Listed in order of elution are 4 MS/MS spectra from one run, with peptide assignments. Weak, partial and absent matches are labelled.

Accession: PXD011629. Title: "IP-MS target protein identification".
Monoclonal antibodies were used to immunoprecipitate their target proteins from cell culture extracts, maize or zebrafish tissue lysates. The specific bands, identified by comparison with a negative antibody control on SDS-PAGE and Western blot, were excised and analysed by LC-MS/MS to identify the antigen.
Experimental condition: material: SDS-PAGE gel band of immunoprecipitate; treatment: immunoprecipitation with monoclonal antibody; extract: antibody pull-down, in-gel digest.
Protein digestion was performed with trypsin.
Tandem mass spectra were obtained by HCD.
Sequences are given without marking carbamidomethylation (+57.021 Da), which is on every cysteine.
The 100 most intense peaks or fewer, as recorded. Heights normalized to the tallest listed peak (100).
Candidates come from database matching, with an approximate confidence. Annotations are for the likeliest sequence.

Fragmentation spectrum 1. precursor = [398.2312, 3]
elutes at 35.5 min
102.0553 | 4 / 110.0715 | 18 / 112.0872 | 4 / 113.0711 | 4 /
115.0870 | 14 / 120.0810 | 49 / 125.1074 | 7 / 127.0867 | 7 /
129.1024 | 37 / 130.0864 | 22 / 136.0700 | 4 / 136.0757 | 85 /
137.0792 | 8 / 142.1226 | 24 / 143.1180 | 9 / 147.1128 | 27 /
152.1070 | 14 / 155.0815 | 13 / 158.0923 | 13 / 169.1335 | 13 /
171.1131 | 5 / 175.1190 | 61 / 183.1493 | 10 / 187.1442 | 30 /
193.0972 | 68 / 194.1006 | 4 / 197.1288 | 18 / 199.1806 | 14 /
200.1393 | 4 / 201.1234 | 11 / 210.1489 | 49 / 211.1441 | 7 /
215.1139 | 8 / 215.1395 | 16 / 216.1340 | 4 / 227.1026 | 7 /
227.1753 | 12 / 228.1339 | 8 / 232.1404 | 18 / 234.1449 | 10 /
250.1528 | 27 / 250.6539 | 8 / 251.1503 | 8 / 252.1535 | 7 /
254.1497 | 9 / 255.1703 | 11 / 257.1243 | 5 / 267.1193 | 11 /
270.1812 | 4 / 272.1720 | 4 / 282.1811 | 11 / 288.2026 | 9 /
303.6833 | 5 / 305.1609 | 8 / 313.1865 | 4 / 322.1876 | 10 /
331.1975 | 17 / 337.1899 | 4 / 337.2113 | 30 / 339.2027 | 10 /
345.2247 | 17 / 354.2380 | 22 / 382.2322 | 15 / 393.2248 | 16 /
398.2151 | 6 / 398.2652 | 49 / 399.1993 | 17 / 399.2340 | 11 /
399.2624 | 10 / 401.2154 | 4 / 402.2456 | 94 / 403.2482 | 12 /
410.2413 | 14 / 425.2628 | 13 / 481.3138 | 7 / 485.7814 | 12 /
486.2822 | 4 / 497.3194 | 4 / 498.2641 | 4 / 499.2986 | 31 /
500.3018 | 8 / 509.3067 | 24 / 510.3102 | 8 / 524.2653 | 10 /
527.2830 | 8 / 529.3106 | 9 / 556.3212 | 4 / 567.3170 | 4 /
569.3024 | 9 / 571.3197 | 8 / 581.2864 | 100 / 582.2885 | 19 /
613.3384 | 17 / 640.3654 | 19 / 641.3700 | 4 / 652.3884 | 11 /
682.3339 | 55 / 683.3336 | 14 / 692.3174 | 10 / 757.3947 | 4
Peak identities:
mz,ion
175.1190,y1
232.1404,y2
345.2247,y3
402.2456,y4
499.2986,y5
250.1528,y5^2+
556.3212,y6
613.3384,y7
197.1288,b2
509.3067,b6
158.0923,y1-NH3
215.1139,y2-NH3
169.1335,a2
481.3138,a6
228.1339,int. GIG
257.1243,int. GAAG
282.1811,int. PLA
313.1865,int. LAGA
339.2027,int. PLAG
410.2413,int. PLAGA
112.0872,imm. R-NH3
250.6539,y5^2+ iso1
403.2482,y4 iso1
500.3018,y5 iso1
510.3102,b6 iso1
Candidate: VPLAGAAGGPGIGR
P(correct): 0.99
Modifications: none | Precursor mass error: -0.5 ppm | Observed mass: 1191.672 Da | Order taken from the database: V1-P2, L3-A6

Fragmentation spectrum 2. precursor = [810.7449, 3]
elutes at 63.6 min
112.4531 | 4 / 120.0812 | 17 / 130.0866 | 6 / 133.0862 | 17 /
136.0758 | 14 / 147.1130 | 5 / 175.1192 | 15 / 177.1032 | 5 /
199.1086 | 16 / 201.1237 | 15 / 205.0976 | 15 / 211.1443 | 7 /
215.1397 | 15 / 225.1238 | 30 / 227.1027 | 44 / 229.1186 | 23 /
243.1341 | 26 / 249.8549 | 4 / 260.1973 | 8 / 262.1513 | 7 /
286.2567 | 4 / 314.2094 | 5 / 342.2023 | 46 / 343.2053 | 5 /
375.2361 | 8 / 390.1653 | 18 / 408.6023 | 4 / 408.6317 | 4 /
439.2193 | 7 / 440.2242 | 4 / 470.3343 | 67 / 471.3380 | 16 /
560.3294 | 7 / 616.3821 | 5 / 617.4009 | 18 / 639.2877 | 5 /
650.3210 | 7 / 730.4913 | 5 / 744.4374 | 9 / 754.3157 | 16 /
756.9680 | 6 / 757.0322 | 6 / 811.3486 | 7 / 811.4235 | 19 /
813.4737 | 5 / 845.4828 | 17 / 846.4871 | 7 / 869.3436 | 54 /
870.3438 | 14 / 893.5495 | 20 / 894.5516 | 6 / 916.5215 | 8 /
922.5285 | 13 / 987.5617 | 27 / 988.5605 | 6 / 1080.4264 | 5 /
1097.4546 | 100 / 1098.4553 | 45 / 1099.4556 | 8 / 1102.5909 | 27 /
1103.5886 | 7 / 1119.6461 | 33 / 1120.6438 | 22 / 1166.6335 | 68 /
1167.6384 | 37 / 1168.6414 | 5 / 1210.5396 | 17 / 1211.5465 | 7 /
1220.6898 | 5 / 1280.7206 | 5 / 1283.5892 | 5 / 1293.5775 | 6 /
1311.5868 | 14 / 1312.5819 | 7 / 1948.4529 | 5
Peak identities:
mz,ion
147.1130,y1
260.1973,y2
470.3343,y4
617.4009,y5
730.4913,y6
893.5495,y7
1119.6461,y9
560.3294,y9^2+
1220.6898,y10
639.2877,b5
754.3157,b6
869.3436,b7
1097.4546,b9
1210.5396,b10
1311.5868,b11
130.0866,y1-NH3
1080.4264,b9-NH3
1293.5775,b11-H2O
1283.5892,a11
177.1032,int. FG-CO
199.1086,int. TP
201.1237,int. DL-CO
205.0976,int. FG
211.1443,int. PL
215.1397,int. LT
227.1027,int. PE
229.1186,int. DL
342.2023,int. LDL
390.1653,int. PEY
650.3210,int. PEYLF
120.0812,imm. F
136.0758,imm. Y
343.2053,int. LDL iso1
471.3380,y4 iso1
870.3438,b7 iso1
894.5516,y7 iso1
1098.4553,b9 iso1
1099.4556,b9 iso2
1120.6438,y9 iso1
1211.5465,b10 iso1
1312.5819,b11 iso1
Candidate: RFGYDDDLDLTPEYLFPLLK
P(correct): 0.99
Modifications: none | Precursor mass error: -1.1 ppm | Observed mass: 2429.213 Da | Order taken from the database: R1-D5, L8-D9, P12-E13, P17-L18

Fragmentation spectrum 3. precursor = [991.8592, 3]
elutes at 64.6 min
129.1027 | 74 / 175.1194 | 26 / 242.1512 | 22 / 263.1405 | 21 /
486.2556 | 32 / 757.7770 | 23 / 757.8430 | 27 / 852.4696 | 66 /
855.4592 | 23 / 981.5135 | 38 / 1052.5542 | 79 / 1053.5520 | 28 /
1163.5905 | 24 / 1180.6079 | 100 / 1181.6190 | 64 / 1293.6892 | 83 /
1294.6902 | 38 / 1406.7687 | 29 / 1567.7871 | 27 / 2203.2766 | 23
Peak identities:
mz,ion
175.1194,y1
852.4696,y7
981.5135,y8
1052.5542,y9
1180.6079,y10
1293.6892,y11
1406.7687,y12
486.2556,b4
855.4592,b7
1567.7871,b14
1163.5905,y10-NH3
242.1512,int. QL
1053.5520,y9 iso1
1181.6190,y10 iso1
1294.6902,y11 iso1
Candidate: KLEDQLQGGQLEEVILQAEHELNLAR
P(correct): 0.90
Modifications: none | Precursor mass error: -0.3 ppm | Observed mass: 2972.556 Da | Order taken from the database: K1-D4, Q5-Q7, G8-V14, H20-A25

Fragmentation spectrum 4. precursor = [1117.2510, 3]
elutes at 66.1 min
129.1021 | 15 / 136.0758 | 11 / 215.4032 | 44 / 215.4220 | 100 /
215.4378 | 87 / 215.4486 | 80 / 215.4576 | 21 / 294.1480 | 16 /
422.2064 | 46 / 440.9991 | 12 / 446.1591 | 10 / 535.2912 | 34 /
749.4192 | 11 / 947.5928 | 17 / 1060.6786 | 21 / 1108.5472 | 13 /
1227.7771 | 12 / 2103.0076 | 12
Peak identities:
mz,ion
294.1480,y2
422.2064,y4
535.2912,y5
749.4192,y7
1108.5472,y10
947.5928,b9
1060.6786,b10
129.1021,y1-H2O
136.0758,imm. Y
Candidate: AILKDPPVILYDEATSSLDSITEETILGAM[Oxidation]K
P(correct): 0.60
Also possible: another sequence or form (0.40)
Observed mass: 3348.731 Da